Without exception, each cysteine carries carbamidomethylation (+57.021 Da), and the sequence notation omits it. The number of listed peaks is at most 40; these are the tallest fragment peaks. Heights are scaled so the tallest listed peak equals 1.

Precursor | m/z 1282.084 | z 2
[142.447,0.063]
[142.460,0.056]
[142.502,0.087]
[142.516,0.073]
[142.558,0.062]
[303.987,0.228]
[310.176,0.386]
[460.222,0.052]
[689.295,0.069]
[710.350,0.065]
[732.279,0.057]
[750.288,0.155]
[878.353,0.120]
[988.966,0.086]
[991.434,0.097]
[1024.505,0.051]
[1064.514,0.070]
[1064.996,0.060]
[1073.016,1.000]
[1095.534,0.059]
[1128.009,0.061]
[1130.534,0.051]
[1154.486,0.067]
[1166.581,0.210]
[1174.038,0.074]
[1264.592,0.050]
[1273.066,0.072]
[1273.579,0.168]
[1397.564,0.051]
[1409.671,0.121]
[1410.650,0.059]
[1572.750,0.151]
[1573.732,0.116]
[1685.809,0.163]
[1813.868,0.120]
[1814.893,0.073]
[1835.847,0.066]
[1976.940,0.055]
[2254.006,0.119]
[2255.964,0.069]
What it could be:
  SESDPAYQLYQDAANSLREDYK (prob. 99%)
Bond coverage: 13 of 21
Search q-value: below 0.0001
From protein: Protein disulfide-isomerase A4 (PDIA4, Q29RV1)
Observed mass: 2562.153 Da
Explained peaks: 310.176 -> y2 | 460.222 -> PAYQ internal | 710.350 -> y5 | 732.279 -> b7-18 | 750.288 -> b7 | 878.353 -> b8 | 988.966 -> y16^2 | 991.434 -> b9 | 1024.505 -> y8 | 1064.514 -> y18-17^2 | 1073.016 -> y18^2 | 1095.534 -> y9 | 1130.534 -> y19^2 | 1154.486 -> b10 | 1166.581 -> y10 | 1174.038 -> y20^2 | 1264.592 -> y11-17 | 1273.066 -> precursor-18^2 | 1273.579 -> precursor-17^2 | 1397.564 -> b12 | 1409.671 -> y12 | 1572.750 -> y13 | 1685.809 -> y14 | 1813.868 -> y15 | 1976.940 -> y16 | 2254.006 -> b20

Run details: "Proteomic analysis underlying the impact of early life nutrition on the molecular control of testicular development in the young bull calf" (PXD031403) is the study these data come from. Sample from Bos taurus. Sample details: material: testes parenchyma. Digested with trypsin. The instrument in this experiment was Q Exactive; ions were fragmented by HCD.